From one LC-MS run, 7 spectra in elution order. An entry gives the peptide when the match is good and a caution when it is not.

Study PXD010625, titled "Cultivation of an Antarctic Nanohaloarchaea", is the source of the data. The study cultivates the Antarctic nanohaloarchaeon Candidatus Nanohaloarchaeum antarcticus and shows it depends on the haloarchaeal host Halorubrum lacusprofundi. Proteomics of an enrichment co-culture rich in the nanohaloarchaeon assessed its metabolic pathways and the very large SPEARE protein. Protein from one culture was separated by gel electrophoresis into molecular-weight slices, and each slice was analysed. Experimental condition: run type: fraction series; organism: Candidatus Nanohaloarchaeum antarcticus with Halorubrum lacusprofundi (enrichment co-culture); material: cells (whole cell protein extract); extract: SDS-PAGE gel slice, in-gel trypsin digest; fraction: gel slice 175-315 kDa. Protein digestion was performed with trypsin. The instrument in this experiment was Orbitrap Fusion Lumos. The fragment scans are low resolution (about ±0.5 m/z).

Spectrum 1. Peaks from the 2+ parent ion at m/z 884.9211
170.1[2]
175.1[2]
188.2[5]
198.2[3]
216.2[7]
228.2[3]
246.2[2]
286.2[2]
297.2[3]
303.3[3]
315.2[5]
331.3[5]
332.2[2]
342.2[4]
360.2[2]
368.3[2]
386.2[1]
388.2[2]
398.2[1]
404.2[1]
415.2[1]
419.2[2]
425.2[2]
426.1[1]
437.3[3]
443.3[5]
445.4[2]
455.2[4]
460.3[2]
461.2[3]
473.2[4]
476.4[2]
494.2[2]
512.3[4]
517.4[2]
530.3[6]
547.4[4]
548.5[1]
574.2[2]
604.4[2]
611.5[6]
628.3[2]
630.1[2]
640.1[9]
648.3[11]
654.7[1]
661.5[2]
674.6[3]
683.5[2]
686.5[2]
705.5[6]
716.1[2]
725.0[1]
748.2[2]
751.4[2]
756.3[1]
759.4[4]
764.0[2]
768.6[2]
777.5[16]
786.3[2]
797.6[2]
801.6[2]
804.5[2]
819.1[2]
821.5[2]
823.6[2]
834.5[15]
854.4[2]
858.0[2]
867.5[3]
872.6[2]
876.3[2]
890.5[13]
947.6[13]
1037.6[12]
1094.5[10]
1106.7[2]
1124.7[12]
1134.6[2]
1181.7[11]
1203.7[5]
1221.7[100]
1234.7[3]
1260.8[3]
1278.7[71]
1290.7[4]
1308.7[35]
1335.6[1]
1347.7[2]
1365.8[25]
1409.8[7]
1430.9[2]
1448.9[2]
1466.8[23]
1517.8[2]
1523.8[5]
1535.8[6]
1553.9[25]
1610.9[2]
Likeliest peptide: [Carbamidomethyl]-SASGTSPSFIETSEGVR, probability 65%
Marked peaks: 331.3 = y3, 547.4 = y5, 648.3 = y6, 777.5 = y7, 890.5 = y8, 1037.6 = y9, 1124.7 = y10, 1221.7 = y11, 611.5 = y11^2+, 1308.7 = y12, 1409.8 = y13, 705.5 = y13^2+, 1466.8 = y14, 1553.9 = y15, 216.2 = b2, 303.3 = b3, 360.2 = b4, 461.2 = b5, 759.4 = y7-H2O, 872.6 = y8-H2O, 1106.7 = y10-H2O, 1203.7 = y11-H2O, 1290.7 = y12-H2O, 1448.9 = y14-H2O, 1535.8 = y15-H2O, 198.2 = b2-H2O, 342.2 = b4-H2O, 188.2 = a2, 548.5 = y5 M+1

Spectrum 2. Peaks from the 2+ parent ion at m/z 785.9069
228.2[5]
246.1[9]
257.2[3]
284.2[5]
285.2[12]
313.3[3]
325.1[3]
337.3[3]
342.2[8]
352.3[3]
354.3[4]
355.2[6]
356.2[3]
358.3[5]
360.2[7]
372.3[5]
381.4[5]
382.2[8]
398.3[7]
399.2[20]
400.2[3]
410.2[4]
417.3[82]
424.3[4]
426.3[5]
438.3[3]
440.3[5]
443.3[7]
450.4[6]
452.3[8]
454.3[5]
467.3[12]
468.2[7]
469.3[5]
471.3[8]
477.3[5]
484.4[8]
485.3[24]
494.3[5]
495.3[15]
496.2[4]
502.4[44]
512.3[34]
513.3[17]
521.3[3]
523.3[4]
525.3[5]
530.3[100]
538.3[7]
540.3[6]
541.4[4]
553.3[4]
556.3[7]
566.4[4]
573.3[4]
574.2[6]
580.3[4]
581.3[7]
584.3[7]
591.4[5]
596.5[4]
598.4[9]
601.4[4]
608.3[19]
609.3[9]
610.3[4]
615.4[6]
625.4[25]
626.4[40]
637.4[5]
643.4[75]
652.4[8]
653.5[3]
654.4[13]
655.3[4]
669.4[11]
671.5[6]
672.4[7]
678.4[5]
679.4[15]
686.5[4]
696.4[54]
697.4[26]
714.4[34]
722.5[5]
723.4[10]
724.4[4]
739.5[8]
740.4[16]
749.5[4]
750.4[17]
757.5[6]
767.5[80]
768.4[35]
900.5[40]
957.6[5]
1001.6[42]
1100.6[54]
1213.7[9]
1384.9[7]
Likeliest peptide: SVGNIVTPE[Carbamidomethyl]EAIER, probability 40% / SVGNIVTPEE[Carbamidomethyl]AIER, probability 35%
Positional isomers that this scan does not fully resolve.
Marked peaks under the best match: 417.3 = y3, 900.5 = y7, 1001.6 = y8, 1100.6 = y9, 1213.7 = y10, 358.3 = b4, 471.3 = b5, 671.5 = b7, 399.2 = y3-H2O, 598.4 = y10-H2O^2+, 454.3 = b5-NH3, 553.3 = b6-NH3, 654.4 = b7-NH3, 750.4 = b8-H2O, 443.3 = a5, 740.4 = a8, 655.3 = b7-NH3 M+1

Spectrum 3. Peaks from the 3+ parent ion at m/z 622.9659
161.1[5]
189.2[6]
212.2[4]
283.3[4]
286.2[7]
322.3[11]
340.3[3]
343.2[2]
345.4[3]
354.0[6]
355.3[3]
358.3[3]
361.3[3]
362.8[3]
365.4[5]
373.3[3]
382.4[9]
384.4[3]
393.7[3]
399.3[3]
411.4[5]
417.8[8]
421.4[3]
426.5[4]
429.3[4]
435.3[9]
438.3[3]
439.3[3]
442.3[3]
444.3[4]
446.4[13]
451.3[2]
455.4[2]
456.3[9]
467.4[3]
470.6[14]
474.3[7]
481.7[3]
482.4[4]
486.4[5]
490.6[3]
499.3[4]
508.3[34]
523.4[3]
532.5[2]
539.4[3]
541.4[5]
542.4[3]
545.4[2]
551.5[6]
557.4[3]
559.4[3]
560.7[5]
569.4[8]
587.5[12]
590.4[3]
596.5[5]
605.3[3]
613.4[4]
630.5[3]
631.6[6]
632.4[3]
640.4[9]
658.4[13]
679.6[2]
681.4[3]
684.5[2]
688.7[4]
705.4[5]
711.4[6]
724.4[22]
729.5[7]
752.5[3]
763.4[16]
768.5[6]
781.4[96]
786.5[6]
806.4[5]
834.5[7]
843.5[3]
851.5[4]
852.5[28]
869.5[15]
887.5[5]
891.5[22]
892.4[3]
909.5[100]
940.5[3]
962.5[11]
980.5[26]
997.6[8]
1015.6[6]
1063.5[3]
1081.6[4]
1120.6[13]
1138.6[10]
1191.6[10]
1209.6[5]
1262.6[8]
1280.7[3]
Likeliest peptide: TSN[Deamidated]GLLAAGTAGAGTDGEFR, probability 98%
Mods: deamidation on N3 | Elemental formula: C77H123N23O31 | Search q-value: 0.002 | Order not fixed by the main ion series: T1-S2, N3-G4, T15-D16, F19-R20
Marked peaks: 322.3 = y2, 451.3 = y3, 508.3 = y4, 724.4 = y6, 781.4 = y7, 852.5 = y8, 909.5 = y9, 980.5 = y10, 1081.6 = y11, 541.4 = y11^2+, 1138.6 = y12, 1209.6 = y13, 1280.7 = y14, 189.2 = b2, 361.3 = b4, 474.3 = b5, 587.5 = b6, 658.4 = b7, 729.5 = b8, 786.5 = b9, 887.5 = b10, 444.3 = b10^2+, 1015.6 = b12, 763.4 = y7-H2O, 834.5 = y8-H2O, 891.5 = y9-H2O, 962.5 = y10-H2O, 1120.6 = y12-H2O, 1191.6 = y13-H2O, 286.2 = b3-H2O, 343.2 = b4-H2O, 456.3 = b5-H2O, 569.4 = b6-H2O, 640.4 = b7-H2O, 711.4 = b8-H2O, 768.5 = b9-H2O, 869.5 = b10-H2O, 435.3 = b10-H2O^2+, 940.5 = b11-H2O, 997.6 = b12-H2O, 161.1 = a2, 446.4 = a5 or y9-H2O^2+, 892.4 = y9-H2O M+1

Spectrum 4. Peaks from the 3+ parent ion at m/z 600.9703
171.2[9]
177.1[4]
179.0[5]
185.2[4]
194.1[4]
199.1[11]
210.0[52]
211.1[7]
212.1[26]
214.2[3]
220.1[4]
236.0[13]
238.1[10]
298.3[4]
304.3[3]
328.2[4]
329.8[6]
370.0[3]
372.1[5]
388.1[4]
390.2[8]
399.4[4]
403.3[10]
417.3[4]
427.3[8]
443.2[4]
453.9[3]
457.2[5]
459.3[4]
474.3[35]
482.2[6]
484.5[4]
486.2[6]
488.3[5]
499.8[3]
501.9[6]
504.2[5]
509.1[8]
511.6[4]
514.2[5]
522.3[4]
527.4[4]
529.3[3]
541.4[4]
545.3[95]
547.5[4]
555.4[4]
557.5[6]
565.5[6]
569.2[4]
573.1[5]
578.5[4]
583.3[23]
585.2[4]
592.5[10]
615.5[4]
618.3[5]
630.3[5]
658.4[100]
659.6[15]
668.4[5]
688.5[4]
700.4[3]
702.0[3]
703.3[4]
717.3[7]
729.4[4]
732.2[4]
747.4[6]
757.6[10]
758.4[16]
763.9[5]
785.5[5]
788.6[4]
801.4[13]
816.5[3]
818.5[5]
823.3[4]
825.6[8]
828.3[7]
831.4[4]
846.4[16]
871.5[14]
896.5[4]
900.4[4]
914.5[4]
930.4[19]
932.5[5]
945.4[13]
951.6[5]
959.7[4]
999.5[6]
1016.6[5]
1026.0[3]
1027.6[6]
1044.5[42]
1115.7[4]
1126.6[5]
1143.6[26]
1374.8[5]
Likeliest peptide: VVVESD[Carbamidomethyl]DENVIAAVER, probability 40% / VVVE[Carbamidomethyl]SDDENVIAAVER, probability 10% / VVVESDD[Carbamidomethyl]ENVIAAVER, probability 10% / VVVESDDE[Carbamidomethyl]NVIAAVER, probability 5%
Positional isomers that this scan does not fully resolve.
Marked peaks under the best match: 304.3 = y2, 403.3 = y3, 474.3 = y4, 238.1 = y4^2+, 545.3 = y5, 658.4 = y6, 757.6 = y7, 871.5 = y8, 199.1 = b2, 298.3 = b3, 427.3 = b4, 801.4 = b7, 930.4 = b8, 1044.5 = b9, 1143.6 = b10, 171.2 = a2, 659.6 = y6 M+1

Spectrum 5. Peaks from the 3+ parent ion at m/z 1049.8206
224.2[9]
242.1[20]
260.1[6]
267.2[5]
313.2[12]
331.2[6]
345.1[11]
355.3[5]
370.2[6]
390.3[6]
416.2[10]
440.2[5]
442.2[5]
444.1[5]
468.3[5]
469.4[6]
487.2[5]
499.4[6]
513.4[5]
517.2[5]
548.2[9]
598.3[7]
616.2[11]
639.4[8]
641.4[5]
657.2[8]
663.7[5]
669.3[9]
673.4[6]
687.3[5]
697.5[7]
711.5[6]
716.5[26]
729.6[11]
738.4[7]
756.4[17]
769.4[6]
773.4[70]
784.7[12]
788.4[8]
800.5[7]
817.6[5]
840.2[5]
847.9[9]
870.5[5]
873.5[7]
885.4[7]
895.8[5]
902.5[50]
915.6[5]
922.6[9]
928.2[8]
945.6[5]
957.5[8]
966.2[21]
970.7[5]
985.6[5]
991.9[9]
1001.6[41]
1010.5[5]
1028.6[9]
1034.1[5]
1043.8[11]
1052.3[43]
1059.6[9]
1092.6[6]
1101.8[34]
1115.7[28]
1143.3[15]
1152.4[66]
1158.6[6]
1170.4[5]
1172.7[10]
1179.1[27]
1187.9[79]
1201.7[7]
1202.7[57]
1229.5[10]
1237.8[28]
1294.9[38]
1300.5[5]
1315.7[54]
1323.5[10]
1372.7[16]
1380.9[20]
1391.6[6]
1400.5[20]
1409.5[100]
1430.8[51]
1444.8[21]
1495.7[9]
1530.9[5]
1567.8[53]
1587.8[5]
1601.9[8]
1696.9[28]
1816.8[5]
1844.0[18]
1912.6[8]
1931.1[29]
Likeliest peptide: GTTAGD[Carbamidomethyl]DVATVTASFEHDLSNVEGPAGTTNR, probability 40% / GTTAGDD[Carbamidomethyl]VATVTASFEHDLSNVEGPAGTTNR, probability 35%
Positional isomers that this scan does not fully resolve.
Marked peaks under the best match: 390.3 = y3, 548.2 = y5, 716.5 = y7, 773.4 = y8, 902.5 = y9, 1001.6 = y10, 1115.7 = y11, 1202.7 = y12, 1315.7 = y13, 1430.8 = y14, 1567.8 = y15, 784.7 = y15^2+, 1696.9 = y16, 1844.0 = y17, 922.6 = y17^2+, 1931.1 = y18, 966.2 = y18^2+, 1052.3 = y20^2+, 1101.8 = y21^2+, 1152.4 = y22^2+, 1187.9 = y23^2+, 1294.9 = y25^2+, 1380.9 = y26^2+, 1409.5 = y27^2+, 1444.8 = y28^2+, 260.1 = b3, 331.2 = b4, 885.4 = y9-NH3, 840.2 = y16-H2O^2+, 1092.6 = y21-H2O^2+, 1143.3 = y22-H2O^2+, 313.2 = b4-H2O, 370.2 = b5-H2O, 657.2 = b7-H2O, 756.4 = b8-H2O or y8-NH3

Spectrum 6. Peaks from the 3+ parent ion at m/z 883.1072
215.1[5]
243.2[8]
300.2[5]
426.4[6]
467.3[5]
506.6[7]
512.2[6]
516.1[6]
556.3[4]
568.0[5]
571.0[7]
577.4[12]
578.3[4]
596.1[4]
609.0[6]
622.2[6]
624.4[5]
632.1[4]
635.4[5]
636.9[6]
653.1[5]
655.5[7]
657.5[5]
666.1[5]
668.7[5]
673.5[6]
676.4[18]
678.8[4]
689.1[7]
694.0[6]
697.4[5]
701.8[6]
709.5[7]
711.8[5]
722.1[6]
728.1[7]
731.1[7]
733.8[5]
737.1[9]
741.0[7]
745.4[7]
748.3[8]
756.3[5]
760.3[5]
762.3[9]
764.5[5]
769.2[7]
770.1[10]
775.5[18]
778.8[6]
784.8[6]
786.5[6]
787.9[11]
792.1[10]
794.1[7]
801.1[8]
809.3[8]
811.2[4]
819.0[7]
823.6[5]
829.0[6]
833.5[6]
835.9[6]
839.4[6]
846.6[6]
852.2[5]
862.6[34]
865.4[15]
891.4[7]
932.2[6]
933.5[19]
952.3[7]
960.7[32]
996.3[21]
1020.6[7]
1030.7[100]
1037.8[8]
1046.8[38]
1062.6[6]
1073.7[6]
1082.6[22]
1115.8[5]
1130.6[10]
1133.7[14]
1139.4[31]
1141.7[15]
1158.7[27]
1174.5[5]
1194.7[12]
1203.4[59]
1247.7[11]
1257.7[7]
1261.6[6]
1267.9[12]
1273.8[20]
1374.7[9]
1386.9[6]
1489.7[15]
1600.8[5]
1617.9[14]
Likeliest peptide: IEGANATAGPNDQLDQPASVVAFLAR with a sodium ion in place of a proton (+21.982 Da); the site is not settled, probability 90%
Marked peaks: 577.4 = y5, 676.4 = y6, 775.5 = y7, 862.6 = y8, 933.5 = y9, 1030.7 = y10, 1158.7 = y11, 1273.8 = y12, 1386.9 = y13, 694.0 = y13^2+, 932.2 = y17^2+, 960.7 = y18^2+, 996.3 = y19^2+, 1046.8 = y20^2+, 1139.4 = y22^2+, 1203.4 = y24^2+, 1267.9 = y25^2+, 243.2 = b2, 300.2 = b3, 556.3 = b6, 657.5 = b7, 1133.7 = b12, 1261.6 = b13, 1374.7 = b14, 1489.7 = b15, 745.4 = b15^2+, 1617.9 = b16, 1141.7 = y11-NH3, 865.4 = b10-NH3, 1062.6 = b22-H2O^2+, 215.1 = a2, 578.3 = y5 M+1

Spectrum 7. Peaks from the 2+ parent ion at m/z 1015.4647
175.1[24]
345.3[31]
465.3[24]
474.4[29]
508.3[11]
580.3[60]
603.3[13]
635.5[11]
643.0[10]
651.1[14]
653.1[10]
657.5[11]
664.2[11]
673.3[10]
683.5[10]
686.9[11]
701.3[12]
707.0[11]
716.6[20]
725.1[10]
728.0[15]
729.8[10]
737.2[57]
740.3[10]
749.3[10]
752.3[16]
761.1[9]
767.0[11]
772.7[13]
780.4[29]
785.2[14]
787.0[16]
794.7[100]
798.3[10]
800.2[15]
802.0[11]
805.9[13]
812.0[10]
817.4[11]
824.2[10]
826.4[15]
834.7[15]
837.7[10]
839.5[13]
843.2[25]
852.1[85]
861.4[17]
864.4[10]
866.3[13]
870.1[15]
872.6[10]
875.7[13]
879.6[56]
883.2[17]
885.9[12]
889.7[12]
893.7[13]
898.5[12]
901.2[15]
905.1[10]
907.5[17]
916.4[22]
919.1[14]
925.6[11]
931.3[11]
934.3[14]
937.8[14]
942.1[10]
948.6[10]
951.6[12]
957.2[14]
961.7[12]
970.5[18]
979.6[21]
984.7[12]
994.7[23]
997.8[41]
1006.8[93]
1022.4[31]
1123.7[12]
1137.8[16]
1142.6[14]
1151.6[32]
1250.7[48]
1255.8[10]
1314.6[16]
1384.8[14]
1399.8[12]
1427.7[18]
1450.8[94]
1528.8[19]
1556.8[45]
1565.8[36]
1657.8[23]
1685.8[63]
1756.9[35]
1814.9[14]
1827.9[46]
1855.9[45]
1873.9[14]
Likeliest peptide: VVEDDAELEEYIEEAVR, carrying a sodium ion in place of a proton (+21.982 Da) at an undetermined site, probability 90%
Marked peaks: 175.1 = y1, 345.3 = y3, 474.4 = y4, 603.3 = y5, 716.6 = y6, 879.6 = y7, 1137.8 = y9, 1250.7 = y10, 1450.8 = y12, 1565.8 = y13, 852.1 = y14^2+, 465.3 = b4, 580.3 = b5, 780.4 = b7, 1022.4 = b9, 1151.6 = b10, 1314.6 = b11, 1427.7 = b12, 1556.8 = b13, 1685.8 = b14, 1756.9 = b15, 1855.9 = b16, 1814.9 = y15-NH3, 752.3 = a7, 1528.8 = a13, 1657.8 = a14, 1006.8 = prec-H2O^2+